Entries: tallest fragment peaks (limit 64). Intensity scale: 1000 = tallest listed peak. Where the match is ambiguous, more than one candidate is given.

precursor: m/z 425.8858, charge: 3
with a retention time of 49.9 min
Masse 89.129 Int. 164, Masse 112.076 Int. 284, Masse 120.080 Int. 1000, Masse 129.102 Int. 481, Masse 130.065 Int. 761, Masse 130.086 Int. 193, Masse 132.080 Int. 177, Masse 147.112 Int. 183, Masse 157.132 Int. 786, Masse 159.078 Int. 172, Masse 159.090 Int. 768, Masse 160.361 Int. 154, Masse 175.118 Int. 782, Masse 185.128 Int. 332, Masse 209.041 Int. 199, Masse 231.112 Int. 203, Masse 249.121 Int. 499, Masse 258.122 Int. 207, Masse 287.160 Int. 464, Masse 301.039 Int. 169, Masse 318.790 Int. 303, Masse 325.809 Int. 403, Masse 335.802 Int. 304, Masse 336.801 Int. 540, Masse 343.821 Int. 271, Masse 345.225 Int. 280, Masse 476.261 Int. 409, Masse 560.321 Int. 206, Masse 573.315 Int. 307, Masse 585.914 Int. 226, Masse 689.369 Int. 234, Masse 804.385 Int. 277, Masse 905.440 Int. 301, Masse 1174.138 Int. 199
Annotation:
175.118: y1 +R
560.321: y4 +AWK
689.369: y5 +E
804.385: y6 +D
905.440: y7 +T
185.128: b2 +IA
157.132: a2
159.090: W immonium
ID: IAWTDEAWKR - confident, 99%
PTMs: none
Calculated monoisotopic mass: 1274.6408 Da
Precursor mass error: -4.1 ppm
Protein: Light-independent protochlorophyllide reductase subunit B-like C-terminal domain-containing protein (NITMOv2_0362, A0A0K2G763)
Position in protein: 205-214

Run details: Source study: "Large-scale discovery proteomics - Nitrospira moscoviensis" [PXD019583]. Sample origin: Nitrospira moscoviensis. The protease used was trypsin. The mass spectrometer used for acquisition was Q Exactive.